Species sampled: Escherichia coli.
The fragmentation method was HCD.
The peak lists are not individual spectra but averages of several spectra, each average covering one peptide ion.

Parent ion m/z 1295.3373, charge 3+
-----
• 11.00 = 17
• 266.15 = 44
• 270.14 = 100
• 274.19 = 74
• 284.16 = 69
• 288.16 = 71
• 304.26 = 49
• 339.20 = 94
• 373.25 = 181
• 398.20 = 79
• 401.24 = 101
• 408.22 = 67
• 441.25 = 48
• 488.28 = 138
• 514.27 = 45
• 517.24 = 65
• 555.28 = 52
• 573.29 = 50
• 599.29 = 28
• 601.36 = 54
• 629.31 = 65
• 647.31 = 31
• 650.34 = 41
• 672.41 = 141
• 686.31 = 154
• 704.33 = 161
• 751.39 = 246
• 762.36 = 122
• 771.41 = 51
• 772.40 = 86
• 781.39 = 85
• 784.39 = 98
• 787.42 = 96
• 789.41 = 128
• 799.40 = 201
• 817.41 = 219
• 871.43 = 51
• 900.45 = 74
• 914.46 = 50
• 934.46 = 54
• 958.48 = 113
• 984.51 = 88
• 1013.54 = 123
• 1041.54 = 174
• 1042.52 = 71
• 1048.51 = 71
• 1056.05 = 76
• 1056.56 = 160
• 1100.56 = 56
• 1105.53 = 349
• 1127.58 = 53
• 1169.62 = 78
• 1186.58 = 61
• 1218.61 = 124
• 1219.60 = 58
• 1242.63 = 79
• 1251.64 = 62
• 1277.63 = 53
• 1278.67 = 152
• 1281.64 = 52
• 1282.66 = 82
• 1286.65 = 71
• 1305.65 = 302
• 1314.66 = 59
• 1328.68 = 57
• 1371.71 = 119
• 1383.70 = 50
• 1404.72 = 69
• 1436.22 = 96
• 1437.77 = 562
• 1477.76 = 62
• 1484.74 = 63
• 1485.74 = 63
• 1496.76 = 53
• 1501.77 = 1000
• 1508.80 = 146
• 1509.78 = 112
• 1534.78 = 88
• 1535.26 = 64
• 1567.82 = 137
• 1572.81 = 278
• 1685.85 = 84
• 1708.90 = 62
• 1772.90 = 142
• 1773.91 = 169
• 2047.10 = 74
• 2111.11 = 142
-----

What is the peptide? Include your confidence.
STVLMDGIPVPFAPYGQPQLSLAPVSLGNM[Oxidation]DAIDVVR
Match confidence: 0.99
Close rivals: nothing close

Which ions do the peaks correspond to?
266.15	internal PVS-H2O
270.14	b3-H2O+
274.19	y2+
284.16	internal PVS
288.16	b3+
339.20	internal PQL
373.25	y3+
401.24	b4+
441.25	internal PVPF
488.28	y4+
514.27	b5-H2O+
601.36	y5+
647.31	b6+
672.41	y6+
686.31	b7-H2O+
704.33	b7+
751.39	y14++
787.42	y7+
789.41	a8+
799.40	b8-H2O+
817.41	b8+
914.46	b9+
934.46	y8+
984.51	y9-CH4SO+
1013.54	b10+
1041.54	y10-CH4SO+
1048.51	y9+
1056.05	y20++
1056.56	y20++ M+1
1105.53	y10+
1218.61	y11+
1219.60	y11+ M+1
1278.67	y24++
1305.65	y12+
1328.68	b13+
1404.72	y13+
1436.22	y27++
1437.77	y14-CH4SO+
1484.74	y14-NH3+
1485.74	y28++
1501.77	y14+
1508.80	y15-CH4SO+
1509.78	y15-CH4SO+ M+1
1572.81	y15+
1772.90	y17+
1773.91	b17+
2047.10	y20-CH4SO+
2111.11	y20+

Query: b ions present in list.
b3, b4, b6, b7, b8, b9, b10, b13 and b17.

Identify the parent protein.
Fe(3+) dicitrate transport protein FecA (fecA, P13036), residues 193 to 229.